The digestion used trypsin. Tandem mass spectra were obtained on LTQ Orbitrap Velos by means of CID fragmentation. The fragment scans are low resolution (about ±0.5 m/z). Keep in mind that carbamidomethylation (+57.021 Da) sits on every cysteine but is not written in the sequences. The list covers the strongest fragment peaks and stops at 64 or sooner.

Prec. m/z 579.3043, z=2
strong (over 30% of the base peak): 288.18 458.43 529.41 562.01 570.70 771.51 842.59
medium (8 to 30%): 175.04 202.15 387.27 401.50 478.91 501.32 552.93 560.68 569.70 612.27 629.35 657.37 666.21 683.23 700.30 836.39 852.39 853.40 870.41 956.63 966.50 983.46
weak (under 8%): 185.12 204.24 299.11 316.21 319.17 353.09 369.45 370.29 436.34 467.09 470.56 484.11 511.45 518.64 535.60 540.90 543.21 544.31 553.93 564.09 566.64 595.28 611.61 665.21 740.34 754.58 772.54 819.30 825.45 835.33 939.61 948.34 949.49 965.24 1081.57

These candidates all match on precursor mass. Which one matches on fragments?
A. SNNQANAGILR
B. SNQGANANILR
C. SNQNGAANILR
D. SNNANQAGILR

D, peptide SNNANQAGILR. Series b and y, matched ions: 15 for A, 13 for B, 11 for C and 19 for D.

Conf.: 99%
Ion assignments:
175.04	y(1)+
401.50	y(3)+
458.43	y(4)+
529.41	y(5)+
657.37	y(6)+
771.51	y(7)+
842.59	y(8)+
956.63	y(9)+
478.91	y(9)++
202.15	b(2)+
316.21	b(3)+
387.27	b(4)+
501.32	b(5)+
629.35	b(6)+
700.30	b(7)+
870.41	b(9)+
983.46	b(10)+
511.45	y(5)-H2O+
754.58	y(7)-NH3+
825.45	y(8)-NH3+
939.61	y(9)-NH3+
185.12	b(2)-NH3+
299.11	b(3)-NH3+
370.29	b(4)-NH3+
612.27	b(6)-NH3+
740.34	b(8)-NH3+
852.39	b(9)-H2O+
853.40	b(9)-NH3+
966.50	b(10)-NH3+
288.18	a(3)+ or y(2)+
570.70	precursor-H2O++
772.54	y(7)+ 13C